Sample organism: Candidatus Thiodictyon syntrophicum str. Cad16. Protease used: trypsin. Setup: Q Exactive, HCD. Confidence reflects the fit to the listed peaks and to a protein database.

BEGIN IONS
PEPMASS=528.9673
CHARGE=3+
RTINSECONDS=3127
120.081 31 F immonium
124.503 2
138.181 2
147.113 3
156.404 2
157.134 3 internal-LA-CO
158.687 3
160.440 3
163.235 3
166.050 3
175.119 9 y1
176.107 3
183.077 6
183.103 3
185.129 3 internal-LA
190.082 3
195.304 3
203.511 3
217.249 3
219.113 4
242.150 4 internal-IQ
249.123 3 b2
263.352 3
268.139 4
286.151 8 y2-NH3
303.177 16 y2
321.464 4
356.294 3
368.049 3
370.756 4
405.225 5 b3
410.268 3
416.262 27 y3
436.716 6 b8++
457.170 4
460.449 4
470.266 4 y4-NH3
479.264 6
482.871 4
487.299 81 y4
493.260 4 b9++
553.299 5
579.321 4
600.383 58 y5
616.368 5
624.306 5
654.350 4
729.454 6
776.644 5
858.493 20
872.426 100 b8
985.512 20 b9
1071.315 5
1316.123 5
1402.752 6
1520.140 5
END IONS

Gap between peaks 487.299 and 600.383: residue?
The separation is 113.084, consistent with leucine or isoleucine (L/I) at residue mass 113.084.

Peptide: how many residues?
Residue count: 14.

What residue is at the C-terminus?
That is arginine (R).

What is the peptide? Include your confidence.
FTRPPTGDILAIQR
Certainty: near certain, 99%

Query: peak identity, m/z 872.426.
m/z 872.426 is b8: the first 8 residues (FTRPPTGD), charge 1+.

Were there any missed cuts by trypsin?
Zero.